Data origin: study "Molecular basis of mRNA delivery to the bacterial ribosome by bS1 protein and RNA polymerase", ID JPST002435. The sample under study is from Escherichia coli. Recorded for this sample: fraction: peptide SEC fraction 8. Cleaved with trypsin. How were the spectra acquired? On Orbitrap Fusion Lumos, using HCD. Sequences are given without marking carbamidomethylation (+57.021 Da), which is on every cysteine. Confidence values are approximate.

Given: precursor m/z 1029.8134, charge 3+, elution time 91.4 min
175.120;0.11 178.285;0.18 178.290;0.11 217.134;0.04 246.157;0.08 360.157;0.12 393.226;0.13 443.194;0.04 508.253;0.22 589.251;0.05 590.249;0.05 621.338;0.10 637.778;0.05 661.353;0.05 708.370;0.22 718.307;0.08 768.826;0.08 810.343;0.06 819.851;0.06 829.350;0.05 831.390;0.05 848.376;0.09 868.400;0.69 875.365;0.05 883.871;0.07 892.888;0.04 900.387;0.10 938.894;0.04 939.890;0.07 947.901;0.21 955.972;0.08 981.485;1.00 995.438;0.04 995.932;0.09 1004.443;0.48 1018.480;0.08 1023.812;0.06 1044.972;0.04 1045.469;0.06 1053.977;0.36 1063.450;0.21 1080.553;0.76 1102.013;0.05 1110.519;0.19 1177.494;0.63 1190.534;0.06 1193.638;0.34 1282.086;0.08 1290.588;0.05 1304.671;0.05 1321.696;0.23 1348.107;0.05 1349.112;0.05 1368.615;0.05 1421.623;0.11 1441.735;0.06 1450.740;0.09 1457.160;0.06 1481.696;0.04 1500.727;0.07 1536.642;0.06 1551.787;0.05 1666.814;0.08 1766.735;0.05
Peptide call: YAE[+14.0157]AQHDAYNPFDTEQLVICSLDFAR
Match probability: 80%
Other contenders: YAEAQHD[+14.0157]AYNPFDTEQLVICSLDFAR (prob. 5%)
The site of the modification is ambiguous.
Protein match: RNA polymerase-associated protein RapA (rapA, P60241)
Location: 235-260
Species: Escherichia coli
Neutral mass: 3086.418 Da
Peak annotations for the first candidate: {"175.120": "y1", "246.157": "y2", "393.226": "y3", "508.253": "y4", "621.338": "y5", "708.370": "y6", "868.400": "y7", "981.485": "y8", "1080.553": "y9", "1193.638": "y10", "1321.696": "y11", "661.353": "y11^2", "1450.740": "y12", "1551.787": "y13", "1666.814": "y14", "955.972": "y16^2", "829.350": "b7", "900.387": "b8", "1063.450": "b9", "1177.494": "b10", "589.251": "b10^2", "637.778": "b11^2", "1421.623": "b12", "1536.642": "b13", "768.826": "b13^2", "1766.735": "b15", "883.871": "b15^2", "947.901": "b16^2", "1004.443": "b17^2", "1053.977": "b18^2", "1110.519": "b19^2", "1190.534": "b20^2", "1290.588": "b22^2", "1348.107": "b23^2", "1457.160": "b25^2", "1304.671": "y11-NH3", "360.157": "b3-H2O", "810.343": "b14-H2O^2", "875.365": "b15-NH3^2", "938.894": "b16-H2O^2", "995.438": "b17-H2O^2", "995.932": "b17-NH3^2", "1044.972": "b18-H2O^2", "1045.469": "b18-NH3^2", "1102.013": "b19-NH3^2", "1282.086": "b22-NH3^2", "1023.812": "precursor-H2O^3", "590.249": "int PFDTE", "718.307": "int PFDTEQ"}